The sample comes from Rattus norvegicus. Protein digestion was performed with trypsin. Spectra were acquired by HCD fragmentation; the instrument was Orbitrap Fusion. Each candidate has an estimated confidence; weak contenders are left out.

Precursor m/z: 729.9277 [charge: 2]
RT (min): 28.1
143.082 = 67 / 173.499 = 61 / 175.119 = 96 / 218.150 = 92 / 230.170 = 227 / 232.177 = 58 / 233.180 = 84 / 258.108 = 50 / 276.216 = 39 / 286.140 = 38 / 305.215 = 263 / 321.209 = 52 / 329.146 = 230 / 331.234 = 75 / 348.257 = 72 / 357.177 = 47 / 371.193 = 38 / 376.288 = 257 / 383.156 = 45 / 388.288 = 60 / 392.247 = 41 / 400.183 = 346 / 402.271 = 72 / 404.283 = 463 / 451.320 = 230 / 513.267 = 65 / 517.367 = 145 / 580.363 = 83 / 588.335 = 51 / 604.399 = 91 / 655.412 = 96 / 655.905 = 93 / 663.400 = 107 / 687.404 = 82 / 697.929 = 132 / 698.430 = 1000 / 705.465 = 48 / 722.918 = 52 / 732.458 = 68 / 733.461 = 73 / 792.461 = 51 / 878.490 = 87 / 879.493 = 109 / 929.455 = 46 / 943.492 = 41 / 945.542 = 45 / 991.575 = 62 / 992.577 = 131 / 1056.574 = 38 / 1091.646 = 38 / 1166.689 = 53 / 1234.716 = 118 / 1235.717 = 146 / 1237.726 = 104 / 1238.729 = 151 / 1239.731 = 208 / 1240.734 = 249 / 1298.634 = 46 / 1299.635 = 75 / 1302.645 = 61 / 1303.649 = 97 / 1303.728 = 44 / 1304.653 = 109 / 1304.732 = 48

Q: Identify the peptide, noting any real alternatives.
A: [TMTpro]-VLSQM[Oxidation]EK[TMTpro] (high, 99%)

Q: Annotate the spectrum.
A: 404.283 = b(1), 305.215 = intact tag, 376.288 = a(1), 451.320 = y(1), 517.367 = b(2), 697.929 = p-CH4SO 2+, 879.493 = b(5), 663.400 = y(3)-CH4SO, 604.399 = b(3), 878.490 = y(5)-CH4SO, 580.363 = y(2), 732.458 = b(4), 991.575 = y(6)-CH4SO